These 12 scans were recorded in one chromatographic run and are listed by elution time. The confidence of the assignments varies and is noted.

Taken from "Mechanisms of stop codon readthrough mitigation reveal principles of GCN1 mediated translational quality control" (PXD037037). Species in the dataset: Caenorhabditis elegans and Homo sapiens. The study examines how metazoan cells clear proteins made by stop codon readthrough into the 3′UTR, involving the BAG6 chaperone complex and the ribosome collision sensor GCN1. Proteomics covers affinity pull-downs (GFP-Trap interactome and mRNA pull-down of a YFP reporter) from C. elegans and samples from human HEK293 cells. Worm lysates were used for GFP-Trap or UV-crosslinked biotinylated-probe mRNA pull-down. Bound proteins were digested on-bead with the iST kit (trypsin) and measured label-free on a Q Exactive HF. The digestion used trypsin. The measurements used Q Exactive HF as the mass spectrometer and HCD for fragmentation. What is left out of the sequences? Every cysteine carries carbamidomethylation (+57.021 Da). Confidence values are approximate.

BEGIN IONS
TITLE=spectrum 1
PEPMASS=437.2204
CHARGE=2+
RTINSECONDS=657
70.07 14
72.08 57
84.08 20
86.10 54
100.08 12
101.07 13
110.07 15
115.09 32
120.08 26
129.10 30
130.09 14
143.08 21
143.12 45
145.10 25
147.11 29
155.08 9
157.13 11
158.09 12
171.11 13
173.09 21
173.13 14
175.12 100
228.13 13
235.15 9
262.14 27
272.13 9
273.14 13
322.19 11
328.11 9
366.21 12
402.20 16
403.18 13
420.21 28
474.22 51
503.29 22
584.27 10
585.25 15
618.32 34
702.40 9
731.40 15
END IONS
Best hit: ATVQPDDK
Confidence: moderate, 80%
Identified fragments: y1 at 147.11, y2 at 262.14, y4 at 474.22, b2 at 173.09, y1-H2O at 129.10, y1-NH3 at 130.09, y5-H2O at 584.27, y5-NH3 at 585.25, b2-H2O at 155.08, a2 at 145.10, int PDD at 328.11, Imm-P at 70.07, Imm-V at 72.08, Imm-K-NH3 at 84.08, Imm-Q at 101.07

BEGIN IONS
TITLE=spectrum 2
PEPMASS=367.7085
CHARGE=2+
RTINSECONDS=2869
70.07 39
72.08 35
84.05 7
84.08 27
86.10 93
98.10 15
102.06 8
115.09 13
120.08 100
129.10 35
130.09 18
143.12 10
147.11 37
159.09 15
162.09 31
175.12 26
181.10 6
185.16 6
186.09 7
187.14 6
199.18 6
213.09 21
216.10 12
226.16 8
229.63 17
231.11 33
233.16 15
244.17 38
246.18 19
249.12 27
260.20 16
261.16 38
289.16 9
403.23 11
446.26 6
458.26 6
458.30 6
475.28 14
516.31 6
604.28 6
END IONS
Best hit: unknown

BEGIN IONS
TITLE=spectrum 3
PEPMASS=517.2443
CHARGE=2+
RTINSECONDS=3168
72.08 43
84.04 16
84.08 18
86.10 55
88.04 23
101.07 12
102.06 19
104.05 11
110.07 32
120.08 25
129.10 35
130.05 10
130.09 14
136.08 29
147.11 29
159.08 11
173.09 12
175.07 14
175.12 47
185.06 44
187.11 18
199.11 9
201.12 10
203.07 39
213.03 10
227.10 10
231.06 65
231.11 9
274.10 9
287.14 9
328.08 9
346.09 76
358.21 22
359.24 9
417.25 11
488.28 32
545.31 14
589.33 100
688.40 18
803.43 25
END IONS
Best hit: DDDVTALER
Confidence: high, 95%
PTMs: none; Species: Caenorhabditis elegans
Identified fragments: y1 at 175.12, y3 at 417.25, y4 at 488.28, y5 at 589.33, y6 at 688.40, y7 at 803.43, b2 at 231.06, b3 at 346.09, y2-NH3 at 287.14, b3-H2O at 328.08, a1 at 88.04, a2 at 203.07, int TA at 173.09, int VT at 201.12, Imm-V at 72.08, Imm-E-H2O at 84.04, Imm-L/I at 86.10, Imm-E at 102.06

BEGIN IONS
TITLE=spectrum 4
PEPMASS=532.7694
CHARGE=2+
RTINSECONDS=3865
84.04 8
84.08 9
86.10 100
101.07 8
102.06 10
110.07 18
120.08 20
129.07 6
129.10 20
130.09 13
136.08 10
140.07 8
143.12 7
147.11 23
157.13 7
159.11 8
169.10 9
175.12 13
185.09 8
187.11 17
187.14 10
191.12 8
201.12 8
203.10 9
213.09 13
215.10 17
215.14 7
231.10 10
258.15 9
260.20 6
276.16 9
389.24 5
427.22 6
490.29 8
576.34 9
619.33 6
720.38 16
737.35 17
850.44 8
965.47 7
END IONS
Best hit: unknown

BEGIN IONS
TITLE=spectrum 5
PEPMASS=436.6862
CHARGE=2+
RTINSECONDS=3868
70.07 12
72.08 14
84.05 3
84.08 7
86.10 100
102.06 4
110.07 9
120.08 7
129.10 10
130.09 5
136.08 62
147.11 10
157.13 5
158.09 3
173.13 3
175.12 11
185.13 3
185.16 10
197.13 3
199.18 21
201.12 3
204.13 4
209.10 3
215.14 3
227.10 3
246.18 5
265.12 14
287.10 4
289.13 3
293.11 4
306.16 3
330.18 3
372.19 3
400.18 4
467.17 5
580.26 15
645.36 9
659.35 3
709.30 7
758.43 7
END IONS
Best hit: none found

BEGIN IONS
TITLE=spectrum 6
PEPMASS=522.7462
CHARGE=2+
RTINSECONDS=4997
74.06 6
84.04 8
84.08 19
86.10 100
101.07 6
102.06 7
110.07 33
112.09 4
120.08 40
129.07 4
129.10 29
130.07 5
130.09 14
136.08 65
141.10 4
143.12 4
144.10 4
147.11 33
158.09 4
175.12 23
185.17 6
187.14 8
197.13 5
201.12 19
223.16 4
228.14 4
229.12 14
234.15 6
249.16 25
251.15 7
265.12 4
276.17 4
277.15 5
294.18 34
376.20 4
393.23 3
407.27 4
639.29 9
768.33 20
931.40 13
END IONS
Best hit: IYEDMFAR
Confidence: high, 85%
PTMs: none; Species: Caenorhabditis elegans
Identified fragments: y1 at 175.12, y3 at 393.23, y5 at 639.29, y6 at 768.33, y7 at 931.40, b2 at 277.15, y1-NH3 at 158.09, y3-NH3 at 376.20, a2 at 249.16, Imm-E-H2O at 84.04, Imm-L/I at 86.10, Imm-E at 102.06, Imm-R-NH3 at 112.09, Imm-F at 120.08, Imm-Y at 136.08

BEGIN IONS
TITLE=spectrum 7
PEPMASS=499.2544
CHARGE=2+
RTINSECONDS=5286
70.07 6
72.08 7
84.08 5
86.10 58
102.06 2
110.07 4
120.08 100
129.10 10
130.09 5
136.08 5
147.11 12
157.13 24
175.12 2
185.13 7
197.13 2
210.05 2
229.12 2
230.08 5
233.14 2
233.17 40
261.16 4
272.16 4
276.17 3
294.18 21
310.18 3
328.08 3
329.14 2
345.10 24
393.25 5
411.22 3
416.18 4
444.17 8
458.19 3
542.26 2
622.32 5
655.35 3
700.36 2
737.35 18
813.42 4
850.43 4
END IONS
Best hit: not identified

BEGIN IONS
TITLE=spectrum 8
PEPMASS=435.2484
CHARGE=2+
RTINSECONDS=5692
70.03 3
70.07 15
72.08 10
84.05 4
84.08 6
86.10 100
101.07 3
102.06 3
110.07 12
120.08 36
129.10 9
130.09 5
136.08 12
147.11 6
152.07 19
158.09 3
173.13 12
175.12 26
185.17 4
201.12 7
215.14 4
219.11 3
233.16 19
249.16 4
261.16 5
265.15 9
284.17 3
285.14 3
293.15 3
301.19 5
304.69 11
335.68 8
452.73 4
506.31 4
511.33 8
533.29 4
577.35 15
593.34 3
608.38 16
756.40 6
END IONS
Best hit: none found

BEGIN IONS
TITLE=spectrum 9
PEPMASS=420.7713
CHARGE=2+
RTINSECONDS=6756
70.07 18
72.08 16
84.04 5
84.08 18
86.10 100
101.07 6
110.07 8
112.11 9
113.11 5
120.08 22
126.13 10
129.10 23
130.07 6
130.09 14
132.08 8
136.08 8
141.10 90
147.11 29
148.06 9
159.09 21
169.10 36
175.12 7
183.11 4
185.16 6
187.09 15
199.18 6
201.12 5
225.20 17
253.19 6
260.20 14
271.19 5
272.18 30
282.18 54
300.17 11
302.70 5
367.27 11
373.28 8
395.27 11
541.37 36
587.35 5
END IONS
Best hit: IWPALIK
Confidence: moderate, 65%
Identified fragments: y1 at 147.11, y2 at 260.20, y3 at 373.28, y5 at 541.37, y5^2 at 271.19, b2 at 300.17, y1-H2O at 129.10, y1-NH3 at 130.09, a2 at 272.18, int PAL at 282.18, int PALI at 395.27, Imm-P at 70.07, Imm-K-NH3 at 84.08, Imm-L/I at 86.10, Imm-W at 159.09

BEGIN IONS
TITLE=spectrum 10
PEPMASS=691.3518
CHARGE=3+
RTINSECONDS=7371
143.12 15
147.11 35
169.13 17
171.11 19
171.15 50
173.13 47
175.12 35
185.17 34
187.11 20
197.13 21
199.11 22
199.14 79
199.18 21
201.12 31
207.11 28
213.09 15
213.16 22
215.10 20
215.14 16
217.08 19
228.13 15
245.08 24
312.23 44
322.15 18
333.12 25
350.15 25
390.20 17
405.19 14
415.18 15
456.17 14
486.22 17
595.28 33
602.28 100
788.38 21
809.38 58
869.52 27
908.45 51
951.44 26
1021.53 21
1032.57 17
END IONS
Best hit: no reliable match

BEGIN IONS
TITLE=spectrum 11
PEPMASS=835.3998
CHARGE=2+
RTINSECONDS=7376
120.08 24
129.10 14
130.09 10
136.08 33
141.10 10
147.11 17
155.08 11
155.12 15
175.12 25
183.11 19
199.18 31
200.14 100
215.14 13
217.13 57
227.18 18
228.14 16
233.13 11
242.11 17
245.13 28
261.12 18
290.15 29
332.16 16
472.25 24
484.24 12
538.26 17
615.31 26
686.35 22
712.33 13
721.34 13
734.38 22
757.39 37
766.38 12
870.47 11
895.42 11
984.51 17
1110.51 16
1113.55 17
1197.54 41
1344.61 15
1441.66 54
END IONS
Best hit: unknown
Several fragments fit a peptide of similar m/z: MAPGSLENLAAPIDDR, charge 2, m/z 835.42; its peaks: y1 at 175.12, y2 at 290.15, y5 at 615.31, y6 at 686.35, y7 at 757.39, y8 at 870.47, y9 at 984.51, y10 at 1113.55

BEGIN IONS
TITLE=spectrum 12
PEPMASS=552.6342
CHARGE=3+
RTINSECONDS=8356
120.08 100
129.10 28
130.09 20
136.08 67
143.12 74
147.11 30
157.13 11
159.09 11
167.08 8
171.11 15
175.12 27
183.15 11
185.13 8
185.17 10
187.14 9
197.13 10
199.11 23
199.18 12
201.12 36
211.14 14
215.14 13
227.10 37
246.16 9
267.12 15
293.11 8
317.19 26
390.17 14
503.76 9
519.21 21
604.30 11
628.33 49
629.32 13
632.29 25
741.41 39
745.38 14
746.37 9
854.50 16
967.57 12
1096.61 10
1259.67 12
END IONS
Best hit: no confident match